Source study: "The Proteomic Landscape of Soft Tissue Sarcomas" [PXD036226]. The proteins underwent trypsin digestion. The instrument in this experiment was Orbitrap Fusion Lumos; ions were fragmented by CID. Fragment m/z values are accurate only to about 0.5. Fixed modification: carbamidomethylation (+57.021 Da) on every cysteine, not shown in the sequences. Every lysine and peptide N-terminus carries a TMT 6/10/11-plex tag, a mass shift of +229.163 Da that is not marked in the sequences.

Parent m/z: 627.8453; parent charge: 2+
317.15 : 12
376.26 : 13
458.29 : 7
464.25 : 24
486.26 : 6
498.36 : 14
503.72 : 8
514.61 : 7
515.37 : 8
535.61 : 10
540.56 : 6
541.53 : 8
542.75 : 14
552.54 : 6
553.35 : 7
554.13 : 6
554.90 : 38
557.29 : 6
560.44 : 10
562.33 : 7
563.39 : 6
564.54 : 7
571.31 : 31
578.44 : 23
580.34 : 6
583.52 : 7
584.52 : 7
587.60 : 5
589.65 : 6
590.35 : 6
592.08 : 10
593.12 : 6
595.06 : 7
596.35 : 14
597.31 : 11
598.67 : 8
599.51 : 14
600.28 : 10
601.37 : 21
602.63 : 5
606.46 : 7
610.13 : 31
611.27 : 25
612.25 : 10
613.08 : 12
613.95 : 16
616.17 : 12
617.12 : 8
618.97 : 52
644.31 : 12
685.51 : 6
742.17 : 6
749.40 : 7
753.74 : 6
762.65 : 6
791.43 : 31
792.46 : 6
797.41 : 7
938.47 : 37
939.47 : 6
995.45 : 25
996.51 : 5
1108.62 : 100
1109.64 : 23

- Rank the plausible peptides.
  EVWFFGLQ
Assignment confidence: very strong, 99%

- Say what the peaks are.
  b7+	1108.62
prec-H2O++	618.97
b5+	938.47
b4+	791.43
y5+	611.27
b6+	995.45
y4+	464.25
b7+ 13C	1109.64
b3+	644.31
y3+	317.15
y5+ 13C	612.25
b2+	458.29
y6+	797.41
b4+ 13C	792.46
b5+ 13C	939.47
b6+ 13C	996.51

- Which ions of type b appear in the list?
  b2, b3, b4, b5, b6 and b7.